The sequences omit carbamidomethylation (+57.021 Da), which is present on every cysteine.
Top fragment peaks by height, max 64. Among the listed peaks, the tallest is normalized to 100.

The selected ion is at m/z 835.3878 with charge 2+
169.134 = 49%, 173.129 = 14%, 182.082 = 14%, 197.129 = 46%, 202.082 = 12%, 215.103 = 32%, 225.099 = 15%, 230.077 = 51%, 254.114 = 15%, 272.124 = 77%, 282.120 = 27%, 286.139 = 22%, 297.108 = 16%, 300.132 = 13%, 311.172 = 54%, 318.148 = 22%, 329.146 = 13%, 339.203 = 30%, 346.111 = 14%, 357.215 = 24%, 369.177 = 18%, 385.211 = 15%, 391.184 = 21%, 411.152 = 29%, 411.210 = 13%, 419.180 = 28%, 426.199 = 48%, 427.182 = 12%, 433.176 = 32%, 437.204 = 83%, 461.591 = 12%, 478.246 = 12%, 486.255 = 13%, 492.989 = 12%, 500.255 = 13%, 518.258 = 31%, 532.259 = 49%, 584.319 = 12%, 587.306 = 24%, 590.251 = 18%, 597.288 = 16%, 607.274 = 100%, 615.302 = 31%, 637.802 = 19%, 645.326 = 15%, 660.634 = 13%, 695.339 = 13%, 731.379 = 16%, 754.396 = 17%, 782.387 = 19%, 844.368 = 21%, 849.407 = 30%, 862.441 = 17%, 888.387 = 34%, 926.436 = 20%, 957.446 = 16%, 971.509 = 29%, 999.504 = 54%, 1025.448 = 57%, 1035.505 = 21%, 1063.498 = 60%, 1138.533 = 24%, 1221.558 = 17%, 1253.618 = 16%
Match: VDGLM(ox)IHSGHPVNDY
Chance of being right: 99%
Other candidates: nothing close
Modified residues: oxidation on M5; Chemical formula: C72H108N20O24S; Monoisotopic mass: 1668.7566 Da; Precursor mass error: +2.7 ppm; Protein match: Small ribosomal subunit protein uS3 (rps-3, P48152); Residues: 155-169; Observed mass: 1668.761 Da; Stretches of unproven order: V1-D2, S8-G9, P11-V12
What each peak is: 182.082 y(1) | 297.108 y(2) | 411.152 y(3) | 607.274 y(5) | 888.387 y(8) | 1025.448 y(9) | 1138.533 y(10) | 215.103 b(2) | 272.124 b(3) | 385.211 b(4) | 645.326 b(6) | 782.387 b(7) | 926.436 b(9) | 1063.498 b(10) | 532.259 b(10) 2+ | 590.251 y(5)-NH3 | 254.114 b(3)-H2O | 862.441 b(9)-CH4SO | 999.504 b(10)-CH4SO | 357.215 a(4) | 754.396 a(7) | 1035.505 a(10) | 282.120 int(HSG) | 286.139 int(DGL) | 311.172 int(PVN) | 318.148 int(GLM(ox)) | 329.146 int(VND) | 419.180 int(HSGH) | 426.199 int(PVND) | 433.176 int(DGLM(ox))

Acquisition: The sample material stems from Caenorhabditis elegans. The sample: strain: syp-4::ha(ie29); gfp::cosa-1(meIs8); genotype: HA-tagged SYP-4, GFP-tagged COSA-1; material: meiotic nuclei from germline; time: young adult (48 hours after L1); medium: peptone-enriched nematode growth medium with E. coli OP50; treatment: bait: anti-HA antibody (SYP-4::HA); extract: anti-HA immunoprecipitation, in-gel digestion. The peptides come from proteins digested with chymotrypsin.